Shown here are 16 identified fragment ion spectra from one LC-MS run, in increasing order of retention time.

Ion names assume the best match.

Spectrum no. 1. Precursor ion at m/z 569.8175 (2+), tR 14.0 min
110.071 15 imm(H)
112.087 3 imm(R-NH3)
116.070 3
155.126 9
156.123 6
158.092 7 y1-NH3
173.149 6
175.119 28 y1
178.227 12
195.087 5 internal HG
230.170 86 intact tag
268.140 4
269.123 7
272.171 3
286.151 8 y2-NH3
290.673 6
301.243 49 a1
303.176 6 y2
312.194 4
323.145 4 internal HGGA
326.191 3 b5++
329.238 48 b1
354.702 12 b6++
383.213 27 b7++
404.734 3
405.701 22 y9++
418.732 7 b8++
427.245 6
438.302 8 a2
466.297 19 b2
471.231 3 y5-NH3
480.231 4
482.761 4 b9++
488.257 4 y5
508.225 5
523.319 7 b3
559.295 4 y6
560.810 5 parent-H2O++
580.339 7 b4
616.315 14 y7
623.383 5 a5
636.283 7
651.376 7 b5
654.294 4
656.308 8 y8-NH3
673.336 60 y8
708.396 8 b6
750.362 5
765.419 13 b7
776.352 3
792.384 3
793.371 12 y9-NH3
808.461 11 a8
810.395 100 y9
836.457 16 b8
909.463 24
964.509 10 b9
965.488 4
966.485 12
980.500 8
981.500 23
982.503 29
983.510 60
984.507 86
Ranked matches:
1. (+229.16)-VHGGAGGAQR (99%)

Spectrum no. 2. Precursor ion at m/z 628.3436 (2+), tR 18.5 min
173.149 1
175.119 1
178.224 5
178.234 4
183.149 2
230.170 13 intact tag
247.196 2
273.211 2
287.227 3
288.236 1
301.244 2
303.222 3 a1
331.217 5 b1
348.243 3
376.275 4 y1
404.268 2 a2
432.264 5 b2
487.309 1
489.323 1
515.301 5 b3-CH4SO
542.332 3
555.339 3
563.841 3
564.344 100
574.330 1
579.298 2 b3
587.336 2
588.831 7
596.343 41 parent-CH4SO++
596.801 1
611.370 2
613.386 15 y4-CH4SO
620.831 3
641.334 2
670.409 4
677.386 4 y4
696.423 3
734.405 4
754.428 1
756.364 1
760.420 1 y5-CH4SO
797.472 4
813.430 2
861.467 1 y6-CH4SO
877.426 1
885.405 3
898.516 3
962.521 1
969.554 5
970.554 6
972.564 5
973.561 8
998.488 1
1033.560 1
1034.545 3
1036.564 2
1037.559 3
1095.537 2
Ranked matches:
1. (+229.16)-TTM(+15.99)PGM(+15.99)K(+229.16) (90%)

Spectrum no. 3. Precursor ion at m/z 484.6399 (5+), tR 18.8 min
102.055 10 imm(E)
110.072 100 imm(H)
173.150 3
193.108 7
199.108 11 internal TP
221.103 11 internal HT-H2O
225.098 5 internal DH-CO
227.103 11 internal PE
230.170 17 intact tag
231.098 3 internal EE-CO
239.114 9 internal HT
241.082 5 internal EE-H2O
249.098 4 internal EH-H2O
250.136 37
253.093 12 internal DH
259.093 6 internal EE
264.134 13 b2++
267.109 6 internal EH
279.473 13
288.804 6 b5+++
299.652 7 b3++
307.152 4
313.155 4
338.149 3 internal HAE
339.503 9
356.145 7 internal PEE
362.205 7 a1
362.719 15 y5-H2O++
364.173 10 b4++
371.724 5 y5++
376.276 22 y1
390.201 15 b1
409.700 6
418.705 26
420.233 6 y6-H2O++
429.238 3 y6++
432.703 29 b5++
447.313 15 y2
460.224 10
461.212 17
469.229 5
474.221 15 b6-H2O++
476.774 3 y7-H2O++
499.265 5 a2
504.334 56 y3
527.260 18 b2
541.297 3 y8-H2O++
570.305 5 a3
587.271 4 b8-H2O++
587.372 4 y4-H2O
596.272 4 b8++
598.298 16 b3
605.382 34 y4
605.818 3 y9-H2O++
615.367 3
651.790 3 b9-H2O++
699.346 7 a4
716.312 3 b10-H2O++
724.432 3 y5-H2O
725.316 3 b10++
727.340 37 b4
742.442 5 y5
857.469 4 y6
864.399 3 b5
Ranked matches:
1. (+229.16)-C(+57.02)HAEHTPEEEIDHTGAK(+229.16) (99%)

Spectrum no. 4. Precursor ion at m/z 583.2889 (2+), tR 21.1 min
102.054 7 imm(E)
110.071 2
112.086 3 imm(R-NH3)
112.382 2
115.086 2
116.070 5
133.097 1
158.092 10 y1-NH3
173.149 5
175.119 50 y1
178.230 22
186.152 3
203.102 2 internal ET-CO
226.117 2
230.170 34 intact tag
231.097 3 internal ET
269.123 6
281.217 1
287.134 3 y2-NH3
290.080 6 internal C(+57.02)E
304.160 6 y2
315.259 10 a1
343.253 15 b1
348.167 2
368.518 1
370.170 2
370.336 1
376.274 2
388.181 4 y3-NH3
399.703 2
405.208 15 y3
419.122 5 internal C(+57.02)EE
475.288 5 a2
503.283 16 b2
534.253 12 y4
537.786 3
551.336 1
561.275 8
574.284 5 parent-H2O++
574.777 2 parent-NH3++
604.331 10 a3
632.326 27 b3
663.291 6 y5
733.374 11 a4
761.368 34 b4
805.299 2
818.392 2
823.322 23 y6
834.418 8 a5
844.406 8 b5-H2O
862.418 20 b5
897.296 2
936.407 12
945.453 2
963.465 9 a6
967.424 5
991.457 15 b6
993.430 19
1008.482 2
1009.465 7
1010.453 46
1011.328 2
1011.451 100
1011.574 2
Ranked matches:
1. (+229.16)-LC(+57.02)EETER (99%)

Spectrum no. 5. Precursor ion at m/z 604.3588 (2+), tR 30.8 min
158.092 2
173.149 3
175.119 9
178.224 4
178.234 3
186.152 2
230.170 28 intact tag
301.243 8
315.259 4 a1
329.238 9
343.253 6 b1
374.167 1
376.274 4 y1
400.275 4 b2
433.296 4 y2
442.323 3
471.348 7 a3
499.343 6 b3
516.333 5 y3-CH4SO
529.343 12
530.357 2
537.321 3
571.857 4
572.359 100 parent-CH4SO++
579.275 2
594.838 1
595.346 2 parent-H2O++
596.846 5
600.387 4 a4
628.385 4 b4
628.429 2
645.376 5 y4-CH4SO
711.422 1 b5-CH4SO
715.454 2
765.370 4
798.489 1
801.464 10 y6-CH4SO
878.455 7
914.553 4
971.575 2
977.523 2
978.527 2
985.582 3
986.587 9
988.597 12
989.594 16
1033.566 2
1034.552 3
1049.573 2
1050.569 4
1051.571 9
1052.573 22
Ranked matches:
1. (+229.16)-LGVEM(+15.99)GK(+229.16) (90%)

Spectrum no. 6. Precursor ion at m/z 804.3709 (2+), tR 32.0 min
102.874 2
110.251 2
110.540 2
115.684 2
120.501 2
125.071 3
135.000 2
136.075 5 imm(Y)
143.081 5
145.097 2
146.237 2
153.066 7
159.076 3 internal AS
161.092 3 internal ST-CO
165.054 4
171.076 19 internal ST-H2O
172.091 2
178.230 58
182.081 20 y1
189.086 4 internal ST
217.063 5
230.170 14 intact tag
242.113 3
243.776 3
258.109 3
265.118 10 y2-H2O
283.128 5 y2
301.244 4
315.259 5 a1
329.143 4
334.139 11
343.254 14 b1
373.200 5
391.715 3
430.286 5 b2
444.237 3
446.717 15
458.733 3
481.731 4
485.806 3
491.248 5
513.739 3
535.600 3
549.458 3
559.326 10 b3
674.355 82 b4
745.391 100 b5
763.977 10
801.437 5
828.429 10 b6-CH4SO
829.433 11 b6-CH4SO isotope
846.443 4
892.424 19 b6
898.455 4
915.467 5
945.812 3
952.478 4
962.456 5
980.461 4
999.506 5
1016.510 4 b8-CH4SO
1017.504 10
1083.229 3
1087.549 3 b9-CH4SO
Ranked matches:
1. (+229.16)-LSEDAM(+15.99)STASSTY (99%)

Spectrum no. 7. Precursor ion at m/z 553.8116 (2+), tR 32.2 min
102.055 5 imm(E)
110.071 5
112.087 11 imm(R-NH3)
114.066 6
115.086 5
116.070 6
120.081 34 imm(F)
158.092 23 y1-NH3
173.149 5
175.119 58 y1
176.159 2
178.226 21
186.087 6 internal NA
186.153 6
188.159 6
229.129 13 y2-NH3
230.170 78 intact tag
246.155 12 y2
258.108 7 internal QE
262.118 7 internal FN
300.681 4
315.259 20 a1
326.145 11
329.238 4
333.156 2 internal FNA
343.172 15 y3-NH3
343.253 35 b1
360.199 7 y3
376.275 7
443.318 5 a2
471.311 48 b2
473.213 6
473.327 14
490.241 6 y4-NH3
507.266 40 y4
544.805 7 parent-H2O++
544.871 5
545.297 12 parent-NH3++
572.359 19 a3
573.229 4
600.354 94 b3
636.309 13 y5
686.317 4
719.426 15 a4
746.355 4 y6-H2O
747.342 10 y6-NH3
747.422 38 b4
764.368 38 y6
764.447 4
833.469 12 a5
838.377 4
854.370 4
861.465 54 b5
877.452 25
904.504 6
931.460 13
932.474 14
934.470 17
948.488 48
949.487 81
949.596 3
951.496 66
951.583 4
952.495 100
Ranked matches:
1. (+229.16)-LQEFNAR (99%)

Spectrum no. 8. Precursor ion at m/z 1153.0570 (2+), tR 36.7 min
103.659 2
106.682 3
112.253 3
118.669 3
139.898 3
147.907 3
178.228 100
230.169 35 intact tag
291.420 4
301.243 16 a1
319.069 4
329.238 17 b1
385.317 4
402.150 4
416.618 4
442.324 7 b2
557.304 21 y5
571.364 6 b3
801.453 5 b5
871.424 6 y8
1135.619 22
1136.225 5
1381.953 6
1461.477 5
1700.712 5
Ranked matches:
1. (+229.16)-VLETENNFEEGQEPSPTR (90%)

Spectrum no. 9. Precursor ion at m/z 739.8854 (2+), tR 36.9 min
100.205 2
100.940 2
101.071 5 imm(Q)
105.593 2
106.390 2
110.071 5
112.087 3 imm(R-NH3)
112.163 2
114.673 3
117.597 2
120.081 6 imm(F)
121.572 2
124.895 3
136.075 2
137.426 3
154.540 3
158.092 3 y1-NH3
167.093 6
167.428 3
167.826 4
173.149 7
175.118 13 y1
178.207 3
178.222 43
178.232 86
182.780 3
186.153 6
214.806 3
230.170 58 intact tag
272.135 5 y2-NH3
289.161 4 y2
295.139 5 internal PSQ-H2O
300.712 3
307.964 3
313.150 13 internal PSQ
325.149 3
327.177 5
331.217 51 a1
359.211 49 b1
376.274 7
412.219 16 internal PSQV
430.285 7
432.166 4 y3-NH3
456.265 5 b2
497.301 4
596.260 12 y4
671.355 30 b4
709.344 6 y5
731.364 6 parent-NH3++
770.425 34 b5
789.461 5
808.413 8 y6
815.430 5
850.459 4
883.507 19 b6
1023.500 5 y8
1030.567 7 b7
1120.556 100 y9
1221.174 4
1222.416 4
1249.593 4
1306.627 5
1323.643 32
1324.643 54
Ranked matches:
1. (+229.16)-EPSQVIFC(+57.02)NR (99%)

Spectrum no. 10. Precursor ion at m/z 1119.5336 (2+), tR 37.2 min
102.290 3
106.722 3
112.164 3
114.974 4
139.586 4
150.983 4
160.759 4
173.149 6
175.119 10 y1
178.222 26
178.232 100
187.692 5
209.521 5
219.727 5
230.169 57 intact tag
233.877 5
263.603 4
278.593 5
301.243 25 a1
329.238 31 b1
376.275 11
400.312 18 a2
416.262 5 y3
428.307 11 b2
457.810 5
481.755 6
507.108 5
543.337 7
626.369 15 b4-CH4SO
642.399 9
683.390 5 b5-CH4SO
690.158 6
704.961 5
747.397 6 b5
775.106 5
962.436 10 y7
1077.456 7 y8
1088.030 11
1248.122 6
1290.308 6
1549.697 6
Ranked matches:
1. (+229.16)-VVM(+15.99)DGVISDDEC(+57.02)QELQR (90%)

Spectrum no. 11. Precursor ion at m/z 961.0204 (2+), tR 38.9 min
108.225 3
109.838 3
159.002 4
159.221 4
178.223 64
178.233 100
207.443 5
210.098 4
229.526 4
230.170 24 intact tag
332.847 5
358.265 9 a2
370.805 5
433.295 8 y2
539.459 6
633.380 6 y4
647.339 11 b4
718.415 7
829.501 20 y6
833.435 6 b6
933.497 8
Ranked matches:
1. (+229.16)-GVTC(+57.02)VSQMPVAEGK(+229.16) (90%)

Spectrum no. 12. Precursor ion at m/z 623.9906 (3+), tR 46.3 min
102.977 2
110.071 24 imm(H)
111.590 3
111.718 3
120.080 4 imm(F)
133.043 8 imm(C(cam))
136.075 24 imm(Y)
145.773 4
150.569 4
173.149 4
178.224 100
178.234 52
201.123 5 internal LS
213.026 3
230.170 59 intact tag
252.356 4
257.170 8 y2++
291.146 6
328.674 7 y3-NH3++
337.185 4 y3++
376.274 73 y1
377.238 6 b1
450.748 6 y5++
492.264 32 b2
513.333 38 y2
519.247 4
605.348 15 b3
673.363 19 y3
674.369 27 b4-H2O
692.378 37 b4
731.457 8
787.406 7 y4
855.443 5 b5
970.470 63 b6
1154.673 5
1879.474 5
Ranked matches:
1. (+229.16)-FDLSYDLNC(+57.02)HK(+229.16) (99%)

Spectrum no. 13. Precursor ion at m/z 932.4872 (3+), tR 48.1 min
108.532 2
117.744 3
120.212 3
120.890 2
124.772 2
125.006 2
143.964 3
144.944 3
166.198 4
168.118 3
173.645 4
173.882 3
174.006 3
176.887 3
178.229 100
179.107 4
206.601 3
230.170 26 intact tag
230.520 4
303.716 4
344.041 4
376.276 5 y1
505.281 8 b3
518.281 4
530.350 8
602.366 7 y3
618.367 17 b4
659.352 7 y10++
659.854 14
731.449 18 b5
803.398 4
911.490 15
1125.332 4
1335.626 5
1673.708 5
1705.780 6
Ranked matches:
1. (+229.16)-STSILVM(+15.99)LTDGDANTGESRPEK(+229.16) (90%)

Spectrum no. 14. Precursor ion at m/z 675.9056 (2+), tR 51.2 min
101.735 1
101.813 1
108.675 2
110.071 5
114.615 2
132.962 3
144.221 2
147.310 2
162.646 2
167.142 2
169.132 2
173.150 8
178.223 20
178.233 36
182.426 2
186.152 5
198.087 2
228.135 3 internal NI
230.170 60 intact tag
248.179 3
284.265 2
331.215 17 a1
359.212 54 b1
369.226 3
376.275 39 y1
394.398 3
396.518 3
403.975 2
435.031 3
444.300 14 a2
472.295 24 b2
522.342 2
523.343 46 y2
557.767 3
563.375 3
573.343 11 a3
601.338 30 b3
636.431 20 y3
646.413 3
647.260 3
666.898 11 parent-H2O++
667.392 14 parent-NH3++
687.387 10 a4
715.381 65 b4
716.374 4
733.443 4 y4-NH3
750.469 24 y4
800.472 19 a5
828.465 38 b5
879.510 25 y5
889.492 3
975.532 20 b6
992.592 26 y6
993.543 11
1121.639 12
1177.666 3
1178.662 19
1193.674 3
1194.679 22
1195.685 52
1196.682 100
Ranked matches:
1. (+229.16)-ELENIFK(+229.16) (99%)

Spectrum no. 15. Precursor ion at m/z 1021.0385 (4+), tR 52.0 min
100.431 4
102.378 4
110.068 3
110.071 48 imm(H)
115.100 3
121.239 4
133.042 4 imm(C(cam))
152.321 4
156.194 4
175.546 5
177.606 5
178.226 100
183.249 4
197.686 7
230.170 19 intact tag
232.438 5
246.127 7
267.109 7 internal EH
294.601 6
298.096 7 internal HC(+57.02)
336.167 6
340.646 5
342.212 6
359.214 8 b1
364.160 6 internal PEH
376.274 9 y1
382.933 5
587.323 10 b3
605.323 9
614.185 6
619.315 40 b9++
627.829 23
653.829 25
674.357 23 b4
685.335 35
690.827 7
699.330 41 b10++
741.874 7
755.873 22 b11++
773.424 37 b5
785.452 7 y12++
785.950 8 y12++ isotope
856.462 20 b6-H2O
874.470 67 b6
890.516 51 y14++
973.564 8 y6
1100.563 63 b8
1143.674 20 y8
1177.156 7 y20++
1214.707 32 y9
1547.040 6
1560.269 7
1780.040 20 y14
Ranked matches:
1. (+229.16)-EVESVTPEHC(+57.02)IFASNTSALPINQIAAVSQRPEK(+229.16) (99%)

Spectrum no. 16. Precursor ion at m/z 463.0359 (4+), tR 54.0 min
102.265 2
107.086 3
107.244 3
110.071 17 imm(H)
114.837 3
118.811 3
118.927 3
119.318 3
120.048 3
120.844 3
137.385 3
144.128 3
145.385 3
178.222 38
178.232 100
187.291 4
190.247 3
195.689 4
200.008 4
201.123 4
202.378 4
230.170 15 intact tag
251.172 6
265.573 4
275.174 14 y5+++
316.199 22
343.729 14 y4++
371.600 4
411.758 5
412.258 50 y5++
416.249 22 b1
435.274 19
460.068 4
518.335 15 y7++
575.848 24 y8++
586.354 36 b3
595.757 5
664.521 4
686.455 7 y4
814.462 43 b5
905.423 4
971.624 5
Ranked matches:
1. (+229.16)-WIGLDLVHGK(+229.16)PR (99%)

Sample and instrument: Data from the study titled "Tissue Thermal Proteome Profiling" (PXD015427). The biological material was derived from Rattus norvegicus. Heated tissue or blood lysates processed with modified SP3, trypsin digestion, TMT10 labelling; shotgun LC-MS/MS on Q Exactive and Orbitrap Fusion Lumos. The digestion used trypsin. Fragment ions were generated by HCD.